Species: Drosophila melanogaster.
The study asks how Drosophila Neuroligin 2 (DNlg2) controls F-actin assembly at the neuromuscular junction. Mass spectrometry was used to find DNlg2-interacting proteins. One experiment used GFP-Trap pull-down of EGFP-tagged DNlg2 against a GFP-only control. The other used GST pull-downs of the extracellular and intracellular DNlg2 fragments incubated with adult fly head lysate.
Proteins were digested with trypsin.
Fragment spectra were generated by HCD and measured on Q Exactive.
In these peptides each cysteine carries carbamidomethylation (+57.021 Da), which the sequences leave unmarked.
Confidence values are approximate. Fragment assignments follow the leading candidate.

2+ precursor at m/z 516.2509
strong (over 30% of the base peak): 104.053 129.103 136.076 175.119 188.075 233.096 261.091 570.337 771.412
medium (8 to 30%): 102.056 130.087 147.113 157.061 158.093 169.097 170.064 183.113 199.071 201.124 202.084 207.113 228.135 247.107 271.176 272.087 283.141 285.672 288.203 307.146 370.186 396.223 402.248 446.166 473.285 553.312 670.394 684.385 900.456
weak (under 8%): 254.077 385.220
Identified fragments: 175.119 (y1), 288.203 (y2), 402.248 (y3), 473.285 (y4), 570.337 (y5), 285.672 (y5(2+)), 684.385 (y6), 771.412 (y7), 900.456 (y8), 261.091 (b2), 158.093 (y1-NH3), 271.176 (y2-NH3), 385.220 (y3-NH3), 553.312 (y5-NH3), 233.096 (a2), 169.097 (int PA), 202.084 (int SN), 228.135 (int NL), 283.141 (int NPA), 396.223 (int PANL), 102.056 (immonium E), 104.053 (immonium M)
Likeliest peptide: MESNPANLR
Confidence: 0.99
Theoretical neutral mass: 1030.4866 Da; Error: +0.6 ppm; Cleavages seen: 8 of 8; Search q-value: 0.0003; Taxon: Drosophila melanogaster; Neutral mass: 1030.487 Da; Order not fixed by the main ion series: none